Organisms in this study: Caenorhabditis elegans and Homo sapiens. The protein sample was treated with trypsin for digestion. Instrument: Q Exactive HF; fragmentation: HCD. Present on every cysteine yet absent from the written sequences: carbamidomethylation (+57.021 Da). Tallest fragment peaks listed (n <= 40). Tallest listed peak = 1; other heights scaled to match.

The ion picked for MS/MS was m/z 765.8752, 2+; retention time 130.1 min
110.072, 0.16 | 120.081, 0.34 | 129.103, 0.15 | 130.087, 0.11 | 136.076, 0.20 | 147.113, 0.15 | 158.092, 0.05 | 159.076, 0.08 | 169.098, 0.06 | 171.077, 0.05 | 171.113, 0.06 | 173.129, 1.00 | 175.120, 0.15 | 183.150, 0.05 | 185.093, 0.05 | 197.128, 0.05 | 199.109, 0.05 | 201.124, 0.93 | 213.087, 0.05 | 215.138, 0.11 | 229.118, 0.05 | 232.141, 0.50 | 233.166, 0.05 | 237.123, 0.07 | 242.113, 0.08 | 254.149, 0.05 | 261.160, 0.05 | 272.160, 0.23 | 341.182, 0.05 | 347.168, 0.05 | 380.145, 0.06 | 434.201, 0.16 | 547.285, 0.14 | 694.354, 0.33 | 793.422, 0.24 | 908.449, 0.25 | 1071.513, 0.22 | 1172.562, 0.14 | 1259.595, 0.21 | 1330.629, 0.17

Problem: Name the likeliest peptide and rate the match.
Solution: SLASTYDVFLSDGR (0.99)

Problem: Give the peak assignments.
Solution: {"a2": 173.129, "b2": 201.124, "y2": 232.141, "imm. F": 120.081, "y6": 694.354, "y8": 908.449, "y7": 793.422, "b3": 272.160, "y9": 1071.513, "y11": 1259.595, "imm. Y": 136.076, "y12": 1330.629, "y4": 434.201, "y1": 175.120, "y5": 547.285, "y10": 1172.562, "internal AS": 159.076, "internal TYD": 380.145, "b3-H2O": 254.149, "y1-NH3": 158.092, "b4-H2O": 341.182, "y3": 347.168, "internal FL": 261.160, "internal FL-CO": 233.166}

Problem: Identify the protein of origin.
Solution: Ribosomal L1 domain-containing protein (CELE_F53F4.11, Q20720, Caenorhabditis elegans), residues 299 to 312.

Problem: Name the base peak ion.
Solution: You are looking at a2 at m/z 173.129, which corresponds to the first 2 residues (SL), charge 1+, minus CO.